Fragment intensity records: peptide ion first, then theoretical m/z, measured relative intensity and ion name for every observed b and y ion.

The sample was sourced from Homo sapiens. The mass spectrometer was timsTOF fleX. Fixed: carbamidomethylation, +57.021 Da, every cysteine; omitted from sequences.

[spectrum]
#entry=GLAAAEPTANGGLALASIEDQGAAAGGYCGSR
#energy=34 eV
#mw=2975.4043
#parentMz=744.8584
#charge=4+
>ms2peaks
  [242.150] 225 = b3
  [313.187] 236 = b4
  [319.172] 189 = y3
  [384.224] 153 = b5
  [449.695] 203 = y9^2+
  [479.203] 255 = y4
  [513.267] 469 = b6
  [513.725] 266 = y11^2+
  [610.320] 77 = b7
  [642.266] 244 = y5
  [699.288] 469 = y6
  [699.789] 263 = y14^2+
  [711.367] 164 = b8
  [756.309] 1000 = y7
  [756.331] 282 = y15^2+
  [782.404] 280 = b9
  [799.847] 304 = y16^2+
  [827.346] 636 = y8
  [835.365] 181 = y17^2+
  [891.907] 145 = y18^2+
  [896.447] 192 = b10
  [898.384] 375 = y9
  [953.469] 36 = b11
  [969.421] 181 = y10
  [1010.490] 110 = b12
  [1012.479] 74 = y21^2+
  [1026.442] 205 = y11
  [1123.574] 178 = b13
  [1154.501] 145 = y12
  [1194.611] 131 = b14
  [1269.528] 118 = y13
  [1307.695] 123 = b15
  [1378.733] 173 = b16
  [1598.686] 227 = y16

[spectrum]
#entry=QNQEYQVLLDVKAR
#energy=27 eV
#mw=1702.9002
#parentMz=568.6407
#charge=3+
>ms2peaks
  [237.163] 1000 = y4^2+
  [243.109] 274 = b2
  [407.761] 682 = y7^2+
  [500.210] 504 = b4
  [588.346] 948 = y5
  [602.856] 800 = y10^2+
  [663.273] 355 = b5
  [667.377] 622 = y11^2+
  [701.430] 785 = y6
  [731.407] 800 = y12^2+
  [788.428] 526 = y13^2+
  [791.332] 296 = b6
  [814.515] 326 = y7
  [890.400] 607 = b7
  [913.583] 393 = y8
  [1041.641] 252 = y9
  [1116.568] 81 = b9

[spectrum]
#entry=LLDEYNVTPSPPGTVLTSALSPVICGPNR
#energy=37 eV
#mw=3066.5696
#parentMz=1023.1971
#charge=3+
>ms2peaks
  [386.215] 299 = y3
  [443.236] 231 = y4
  [456.740] 68 = y8^2+
  [556.798] 503 = y10^2+
  [603.267] 497 = y5
  [634.308] 524 = b5
  [686.356] 476 = y13^2+
  [748.351] 429 = b6
  [815.419] 231 = y7
  [847.420] 422 = b7
  [912.472] 1000 = y8
  [948.467] 653 = b8
  [968.520] 469 = y19^2+
  [999.504] 530 = y9
  [1060.562] 272 = y21^2+
  [1111.086] 435 = y22^2+
  [1112.588] 354 = y10
  [1132.552] 184 = b10
  [1160.620] 510 = y23^2+
  [1183.625] 340 = y11
  [1371.705] 374 = y13

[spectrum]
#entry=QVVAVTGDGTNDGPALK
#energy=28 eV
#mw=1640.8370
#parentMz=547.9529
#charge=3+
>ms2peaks
  [327.203] 419 = b3
  [357.693] 932 = y7^2+
  [398.240] 846 = b4
  [408.217] 709 = y8^2+
  [428.287] 299 = y4
  [485.308] 513 = y5
  [494.241] 769 = y10^2+
  [497.308] 667 = b5
  [598.356] 188 = b6
  [600.335] 573 = y6
  [622.810] 812 = y13^2+
  [655.377] 607 = b7
  [714.378] 94 = y7
  [770.404] 325 = b8
  [815.426] 496 = y8
  [827.426] 667 = b9
  [872.447] 1000 = y9
  [928.473] 402 = b10
  [1044.496] 598 = y11
  [1145.543] 393 = y12
  [1214.565] 385 = b13

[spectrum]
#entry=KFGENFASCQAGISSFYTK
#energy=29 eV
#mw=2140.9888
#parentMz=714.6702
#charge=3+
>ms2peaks
  [423.224] 461 = y7^2+
  [441.211] 461 = b8^2+
  [451.735] 368 = y8^2+
  [487.253] 626 = y9^2+
  [551.282] 494 = y10^2+
  [558.292] 456 = y4
  [576.278] 258 = b5
  [585.256] 450 = b10^2+
  [620.774] 1000 = b11^2+
  [631.298] 352 = y11^2+
  [645.324] 396 = y5
  [649.285] 604 = b12^2+
  [705.827] 335 = b13^2+
  [723.346] 385 = b6
  [732.356] 396 = y6
  [749.343] 654 = b14^2+
  [783.867] 566 = y14^2+
  [794.383] 225 = b7
  [845.440] 297 = y7
  [881.415] 330 = b8
  [902.462] 830 = y8
  [973.499] 346 = y9
  [1041.446] 308 = b9
  [1101.557] 154 = y10
  [1261.588] 330 = y11

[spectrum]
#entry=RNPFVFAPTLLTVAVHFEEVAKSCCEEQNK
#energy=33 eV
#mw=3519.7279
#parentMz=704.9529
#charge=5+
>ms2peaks
  [381.208] 456 = b6^2+
  [416.727] 568 = b7^2+
  [515.273] 479 = b4
  [591.748] 391 = y9^2+
  [614.341] 272 = b5
  [741.322] 308 = y12^2+
  [761.409] 408 = b6
  [805.843] 355 = y13^2+
  [807.330] 704 = y6
  [832.446] 1000 = b7
  [947.907] 509 = y15^2+
  [967.361] 361 = y7
  [1032.959] 816 = y17^2+
  [1133.017] 491 = y19^2+
  [1143.631] 243 = b10
  [1189.559] 219 = y20^2+

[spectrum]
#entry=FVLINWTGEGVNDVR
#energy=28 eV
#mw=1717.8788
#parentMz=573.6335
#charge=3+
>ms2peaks
  [247.144] 472 = b2
  [274.187] 708 = y2
  [360.228] 402 = b3
  [389.214] 417 = y3
  [473.312] 79 = b4
  [503.257] 1000 = y4
  [587.355] 740 = b5
  [602.326] 457 = y5
  [623.794] 725 = y11^2+
  [659.347] 606 = y6
  [736.878] 662 = y13^2+
  [773.434] 354 = b6
  [788.390] 323 = y7
  [845.411] 614 = y8
  [874.482] 354 = b7
  [946.459] 527 = y9
  [1246.581] 283 = y11

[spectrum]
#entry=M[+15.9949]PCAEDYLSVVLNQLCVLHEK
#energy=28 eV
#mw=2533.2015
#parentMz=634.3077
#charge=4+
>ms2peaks
  [393.202] 64 = y6^2+
  [413.214] 506 = y3
  [476.163] 461 = b4
  [526.298] 391 = y4
  [570.795] 699 = y9^2+
  [605.206] 545 = b5
  [625.367] 590 = y5
  [627.337] 365 = y10^2+
  [676.871] 494 = y11^2+
  [720.233] 737 = b6
  [726.406] 564 = y12^2+
  [769.922] 1000 = y13^2+
  [785.397] 417 = y6
  [826.464] 436 = y14^2+
  [883.296] 359 = b7
  [898.482] 218 = y7
  [996.380] 269 = b8
  [1026.540] 577 = y8
  [1083.412] 372 = b9
  [1140.583] 641 = y9
  [1182.481] 397 = b10
  [1253.667] 410 = y10

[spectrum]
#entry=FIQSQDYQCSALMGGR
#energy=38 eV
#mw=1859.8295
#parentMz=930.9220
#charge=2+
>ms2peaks
  [232.140] 747 = y2
  [389.218] 634 = b3
  [420.202] 690 = y4
  [476.250] 458 = b4
  [533.286] 1000 = y5
  [604.309] 605 = b5
  [604.324] 768 = y6
  [691.356] 655 = y7
  [719.336] 303 = b6
  [851.386] 394 = y8
  [882.399] 303 = b7
  [979.445] 493 = y9
  [1010.458] 260 = b8
  [1142.508] 465 = y10
  [1170.488] 401 = b9
  [1257.521] 479 = b10
  [1257.535] 303 = y11
  [1385.594] 282 = y12
  [1441.642] 253 = b12
  [1472.626] 70 = y13

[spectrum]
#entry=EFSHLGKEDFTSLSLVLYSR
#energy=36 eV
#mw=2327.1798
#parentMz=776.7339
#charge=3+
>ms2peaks
  [262.151] 180 = y2
  [364.150] 68 = b3
  [419.245] 73 = y7^2+
  [425.214] 640 = y3
  [464.730] 108 = b8^2+
  [475.787] 194 = y8^2+
  [501.209] 112 = b4
  [522.243] 364 = b9^2+
  [538.298] 1000 = y4
  [569.827] 152 = y10^2+
  [595.777] 276 = b10^2+
  [614.293] 242 = b5
  [637.367] 296 = y5
  [643.361] 142 = y11^2+
  [646.301] 142 = b11^2+
  [671.315] 94 = b6
  [689.817] 145 = b12^2+
  [746.359] 596 = b13^2+
  [750.451] 401 = y6
  [765.396] 112 = y13^2+
  [789.875] 302 = b14^2+
  [799.410] 88 = b7
  [829.443] 128 = y14^2+
  [837.483] 772 = y7
  [846.417] 94 = b15^2+
  [857.954] 391 = y15^2+
  [895.952] 344 = b16^2+
  [914.496] 135 = y16^2+
  [928.452] 19 = b8
  [950.567] 351 = y8
  [952.494] 99 = b17^2+
  [983.026] 88 = y17^2+
  [1026.542] 102 = y18^2+
  [1034.025] 194 = b18^2+
  [1037.599] 302 = y9
  [1043.479] 75 = b9
  [1077.541] 226 = b19^2+
  [1100.076] 168 = y19^2+
  [1138.647] 105 = y10
  [1190.548] 158 = b10
  [1285.715] 39 = y11
  [1291.595] 45 = b11
  [1378.627] 17 = b12
  [1691.828] 52 = b15

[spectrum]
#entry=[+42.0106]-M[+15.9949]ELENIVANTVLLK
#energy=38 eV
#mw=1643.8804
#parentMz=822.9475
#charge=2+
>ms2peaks
  [190.053] 348 = b1
  [319.096] 319 = b2
  [373.281] 294 = y3
  [432.180] 240 = b3
  [472.349] 265 = y4
  [561.222] 284 = b4
  [573.397] 157 = y5
  [675.265] 1000 = b5
  [687.440] 118 = y6
  [758.477] 696 = y7
  [788.349] 427 = b6
  [857.545] 319 = y8
  [887.418] 338 = b7
  [958.455] 49 = b8
  [970.630] 172 = y9
  [1084.672] 319 = y10
  [1173.546] 127 = b10
  [1213.715] 250 = y11
  [1272.614] 177 = b11
  [1326.799] 142 = y12

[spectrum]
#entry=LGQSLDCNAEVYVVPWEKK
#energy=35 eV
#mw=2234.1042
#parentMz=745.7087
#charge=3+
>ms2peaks
  [275.208] 475 = y2
  [299.171] 895 = b3
  [344.195] 344 = y5^2+
  [386.203] 235 = b4
  [443.263] 294 = y7^2+
  [499.287] 496 = b5
  [524.795] 118 = y8^2+
  [574.329] 260 = y9^2+
  [590.330] 134 = y4
  [614.314] 416 = b6
  [638.850] 302 = y10^2+
  [674.369] 374 = y11^2+
  [687.382] 1000 = y5
  [731.390] 407 = y12^2+
  [774.345] 97 = b7
  [786.451] 676 = y6
  [811.406] 525 = y13^2+
  [868.919] 395 = y14^2+
  [885.519] 601 = y7
  [888.388] 92 = b8
  [925.461] 252 = y15^2+
  [959.425] 328 = b9
  [968.977] 685 = y16^2+
  [1033.007] 487 = y17^2+
  [1045.007] 214 = b18^2+
  [1048.583] 479 = y8
  [1061.517] 424 = y18^2+
  [1088.468] 357 = b10
  [1147.651] 42 = y9
  [1187.536] 454 = b11
  [1276.694] 168 = y10
  [1350.599] 273 = b12